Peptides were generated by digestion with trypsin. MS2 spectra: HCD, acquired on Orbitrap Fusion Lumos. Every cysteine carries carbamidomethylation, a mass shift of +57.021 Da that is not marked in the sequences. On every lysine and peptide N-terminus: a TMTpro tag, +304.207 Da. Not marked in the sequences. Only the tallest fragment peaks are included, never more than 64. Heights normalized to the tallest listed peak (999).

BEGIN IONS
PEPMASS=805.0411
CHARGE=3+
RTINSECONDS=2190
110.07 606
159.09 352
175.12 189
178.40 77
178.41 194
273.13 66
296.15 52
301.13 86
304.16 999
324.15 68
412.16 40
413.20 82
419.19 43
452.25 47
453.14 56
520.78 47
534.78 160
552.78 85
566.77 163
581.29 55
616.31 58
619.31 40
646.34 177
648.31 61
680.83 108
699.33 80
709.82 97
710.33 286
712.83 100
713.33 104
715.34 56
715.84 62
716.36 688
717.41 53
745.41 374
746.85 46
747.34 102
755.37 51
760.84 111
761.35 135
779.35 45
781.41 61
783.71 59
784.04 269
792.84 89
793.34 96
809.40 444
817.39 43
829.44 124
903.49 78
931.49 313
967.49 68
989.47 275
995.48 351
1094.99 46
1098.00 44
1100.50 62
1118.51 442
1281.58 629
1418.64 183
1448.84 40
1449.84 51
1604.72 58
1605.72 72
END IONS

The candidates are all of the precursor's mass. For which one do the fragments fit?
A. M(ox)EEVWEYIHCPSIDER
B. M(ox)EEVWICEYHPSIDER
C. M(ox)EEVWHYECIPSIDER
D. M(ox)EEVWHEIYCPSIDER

Choose C, M(ox)EEVWHYECIPSIDER. Matched b and y fragment ions: 13 for A, 13 for B, 21 for C and 15 for D.

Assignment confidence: 99%
Fragment matches:
175.12 → y1
304.16 → y2
419.19 → y3
619.31 → y5
716.36 → y6
829.44 → y7
989.47 → y8
1118.51 → y9
1281.58 → y10
1418.64 → y11
709.82 → y11++
1604.72 → y12
452.25 → b1
581.29 → b2
710.33 → b3
809.40 → b4
995.48 → b5
566.77 → b6++
648.31 → b7++
712.83 → b8++
792.84 → b9++
699.33 → y6-NH3
1100.50 → y9-H2O
646.34 → b3-CH4SO
745.41 → b4-CH4SO
931.49 → b5-CH4SO
781.41 → a4
967.49 → a5
783.71 → precursor-CH4SO+++
273.13 → internal HY-CO
296.15 → internal WH-CO
301.13 → internal HY
324.15 → internal WH
413.20 → internal PSID
453.14 → internal YEC
110.07 → Imm-H
159.09 → Imm-W
713.33 → b8++ isotope
793.34 → b9++ isotope
1605.72 → y12 isotope